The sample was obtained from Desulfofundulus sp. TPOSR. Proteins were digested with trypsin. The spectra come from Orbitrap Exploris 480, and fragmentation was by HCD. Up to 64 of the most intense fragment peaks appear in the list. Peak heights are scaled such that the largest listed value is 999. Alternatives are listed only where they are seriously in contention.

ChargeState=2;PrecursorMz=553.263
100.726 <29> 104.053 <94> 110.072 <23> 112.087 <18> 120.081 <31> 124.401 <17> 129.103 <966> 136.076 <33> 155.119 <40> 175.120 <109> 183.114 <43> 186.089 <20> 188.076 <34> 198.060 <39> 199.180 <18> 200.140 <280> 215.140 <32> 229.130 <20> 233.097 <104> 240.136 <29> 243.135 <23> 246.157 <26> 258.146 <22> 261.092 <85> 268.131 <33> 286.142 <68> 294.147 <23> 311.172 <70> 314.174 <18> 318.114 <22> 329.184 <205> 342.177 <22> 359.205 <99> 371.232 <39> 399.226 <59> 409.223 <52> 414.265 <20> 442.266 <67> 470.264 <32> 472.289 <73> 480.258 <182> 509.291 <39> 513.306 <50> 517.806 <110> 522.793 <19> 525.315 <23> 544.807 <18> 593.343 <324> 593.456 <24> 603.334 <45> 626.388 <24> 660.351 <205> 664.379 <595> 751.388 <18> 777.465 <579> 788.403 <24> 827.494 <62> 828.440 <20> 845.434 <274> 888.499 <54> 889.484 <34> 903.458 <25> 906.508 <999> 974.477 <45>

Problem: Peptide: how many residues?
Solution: Residue count: 10.

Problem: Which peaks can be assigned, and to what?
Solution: 175.120 [y1 +R], 359.205 [y3 +PS], 472.289 [y4 +L], 603.334 [y5 +M], 660.351 [y6 +G], 845.434 [y8 +GQ], 974.477 [y9 +E], 261.092 [b2 +ME], 318.114 [b3 +G], 342.177 [y3-17], 233.097 [a2], 104.053 [imm M], 112.087 [imm R-17]

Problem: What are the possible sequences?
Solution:
- MEGQGMLPSR - 0.99

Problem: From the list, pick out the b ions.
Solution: b2 and b3.